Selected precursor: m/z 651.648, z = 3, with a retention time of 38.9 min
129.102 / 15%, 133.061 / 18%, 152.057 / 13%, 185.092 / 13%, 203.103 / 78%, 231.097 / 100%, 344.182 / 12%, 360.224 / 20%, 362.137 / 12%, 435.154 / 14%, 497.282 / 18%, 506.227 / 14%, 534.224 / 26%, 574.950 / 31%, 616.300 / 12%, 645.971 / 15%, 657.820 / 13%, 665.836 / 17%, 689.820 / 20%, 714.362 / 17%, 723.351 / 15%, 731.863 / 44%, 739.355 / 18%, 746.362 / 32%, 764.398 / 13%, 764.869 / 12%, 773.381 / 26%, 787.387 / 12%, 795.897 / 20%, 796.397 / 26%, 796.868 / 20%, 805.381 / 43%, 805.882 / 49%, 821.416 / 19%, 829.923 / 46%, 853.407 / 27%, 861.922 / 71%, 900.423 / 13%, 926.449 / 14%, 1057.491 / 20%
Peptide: TEIM(ox)NQREQFYHKVN - near certain, 99%
Calculated monoisotopic mass: 1951.9210 Da
Intensity explained: 65%
Backbone bonds with an ion: 7 of 14
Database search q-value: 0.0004
Protein match: Hydroxymethylglutaryl-CoA synthase, mitochondrial (HMGCS2, P54868)
Position in protein: 461-475
Observed mass: 1951.922 Da
Order not shown by the fragments: N5-Y11, K13-V14
Ions assigned: 133.061 is y1, 203.103 is a2, 231.097 is b2, 344.182 is b3, 360.224 is y3, 497.282 is y4, 574.950 is y13^3, 645.971 is precursor-NH3^3, 665.836 is y10-H2O^2, 723.351 is y11-NH3^2, 731.863 is y11^2, 773.381 is y12-CH4SO^2, 796.868 is y12-NH3^2, 805.381 is y12^2, 805.882 is y12^2+i, 829.923 is y13-CH4SO^2, 853.407 is y13-NH3^2, 861.922 is y13^2, 926.449 is y14^2

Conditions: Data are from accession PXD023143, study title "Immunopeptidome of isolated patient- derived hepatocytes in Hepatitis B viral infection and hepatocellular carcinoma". This one is from Homo sapiens. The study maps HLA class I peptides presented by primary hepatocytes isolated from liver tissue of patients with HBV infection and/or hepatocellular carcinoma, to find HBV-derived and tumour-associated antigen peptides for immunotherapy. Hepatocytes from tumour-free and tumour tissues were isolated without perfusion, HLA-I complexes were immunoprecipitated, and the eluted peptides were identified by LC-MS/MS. The sample: extract: HLA-I bound peptides (immunoprecipitation). There was no protease digestion in this experiment. Spectra were recorded on Orbitrap Fusion Lumos using HCD fragmentation.